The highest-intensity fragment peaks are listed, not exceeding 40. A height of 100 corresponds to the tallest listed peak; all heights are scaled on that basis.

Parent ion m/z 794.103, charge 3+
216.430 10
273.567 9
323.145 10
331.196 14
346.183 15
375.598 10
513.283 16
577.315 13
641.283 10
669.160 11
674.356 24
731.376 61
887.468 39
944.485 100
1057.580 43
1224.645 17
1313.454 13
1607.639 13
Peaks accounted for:
y4: 346.183
y8: 674.356
y9: 731.376
y11: 887.468
y12: 944.485
y13: 1057.580
b11^2+: 513.283
b13^2+: 577.315
b14: 1224.645
internal TKT: 331.196
Top hit: IEGTKTPIGGAAGAVIGGVGGSAIGGGR
Match confidence: 90%
Modifications: none; Intensity explained: 80%; Bonds covered: 9 of 27; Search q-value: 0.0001; Measured neutral mass: 2379.287 Da

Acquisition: Digestion was done with trypsin. Instrument: Q Exactive; fragmentation: HCD.